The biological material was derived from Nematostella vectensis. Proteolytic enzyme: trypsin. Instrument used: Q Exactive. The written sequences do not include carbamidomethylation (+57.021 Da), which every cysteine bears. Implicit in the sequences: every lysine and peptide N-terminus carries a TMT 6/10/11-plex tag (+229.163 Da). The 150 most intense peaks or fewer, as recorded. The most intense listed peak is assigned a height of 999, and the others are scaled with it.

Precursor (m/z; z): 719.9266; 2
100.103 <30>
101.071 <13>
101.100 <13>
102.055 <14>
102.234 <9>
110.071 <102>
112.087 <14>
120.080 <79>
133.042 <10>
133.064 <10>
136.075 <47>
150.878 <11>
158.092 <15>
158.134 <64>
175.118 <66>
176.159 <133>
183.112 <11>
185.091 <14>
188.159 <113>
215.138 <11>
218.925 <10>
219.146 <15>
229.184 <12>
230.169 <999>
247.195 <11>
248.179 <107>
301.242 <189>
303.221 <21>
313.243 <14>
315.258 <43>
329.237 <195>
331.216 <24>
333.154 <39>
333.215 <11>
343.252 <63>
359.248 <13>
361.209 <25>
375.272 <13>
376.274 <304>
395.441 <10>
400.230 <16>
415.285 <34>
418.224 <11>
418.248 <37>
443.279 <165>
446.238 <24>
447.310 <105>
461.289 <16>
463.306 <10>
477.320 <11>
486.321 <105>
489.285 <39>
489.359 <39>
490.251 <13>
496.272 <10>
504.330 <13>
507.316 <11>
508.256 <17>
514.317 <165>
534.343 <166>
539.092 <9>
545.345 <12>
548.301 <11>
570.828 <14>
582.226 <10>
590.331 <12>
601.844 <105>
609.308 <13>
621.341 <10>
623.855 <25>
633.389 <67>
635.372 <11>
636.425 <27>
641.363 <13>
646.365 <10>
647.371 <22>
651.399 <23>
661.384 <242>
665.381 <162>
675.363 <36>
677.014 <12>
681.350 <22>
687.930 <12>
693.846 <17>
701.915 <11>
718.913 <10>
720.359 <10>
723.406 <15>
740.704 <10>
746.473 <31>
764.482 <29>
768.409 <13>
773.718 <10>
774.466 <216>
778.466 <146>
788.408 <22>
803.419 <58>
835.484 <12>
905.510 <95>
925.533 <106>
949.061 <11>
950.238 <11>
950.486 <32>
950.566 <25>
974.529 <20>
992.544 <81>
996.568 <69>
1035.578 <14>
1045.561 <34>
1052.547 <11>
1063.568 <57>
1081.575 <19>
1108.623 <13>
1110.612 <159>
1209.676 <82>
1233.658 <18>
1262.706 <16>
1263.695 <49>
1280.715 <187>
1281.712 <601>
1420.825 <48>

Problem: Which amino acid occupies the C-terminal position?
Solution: K = lysine.

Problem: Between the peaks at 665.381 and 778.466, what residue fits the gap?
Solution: The interval measures 113.085 and matches leucine or isoleucine (L/I), residue mass 113.084.

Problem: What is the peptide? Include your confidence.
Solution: VNAFLMSAK
Confidence: confident

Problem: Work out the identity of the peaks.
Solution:
| m/z | ion |
|---|---|
| 230.169 | tag ion |
| 376.274 | y1 |
| 661.384 | b4 |
| 774.466 | b5 |
| 329.237 | b1 |
| 301.242 | a1 |
| 534.343 | y3 |
| 514.317 | b3 |
| 443.279 | b2 |
| 665.381 | y4 |
| 1110.612 | y8 |
| 778.466 | y5 |
| 925.533 | y6 |
| 486.321 | a3 |
| 447.310 | y2 |
| 905.510 | b6 |
| 992.544 | b7 |
| 120.080 | imm(F) |
| 996.568 | y7 |
| 633.389 | a4 |
| 1063.568 | b8 |
| 333.154 | int. NAF |
| 1045.561 | b8-H2O |
| 415.285 | a2 |
| 746.473 | a5 |
| 446.238 | int. NAFL |
| 647.371 | y4-H2O |
| 974.529 | b7-H2O |
| 1035.578 | a8 |
| 359.248 | y1-NH3 |

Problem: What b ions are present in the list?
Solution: b1, b2, b3, b4, b5, b6, b7 and b8.

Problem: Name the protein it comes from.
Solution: CLIC N-terminal domain-containing protein (NEMVEDRAFT_v1g242968, A7S5C0), residues 149 to 157.

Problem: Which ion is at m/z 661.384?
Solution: You are looking at b4 at m/z 661.384, which corresponds to the first 4 residues (VNAF), charge 1+.

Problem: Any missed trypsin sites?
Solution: There are none.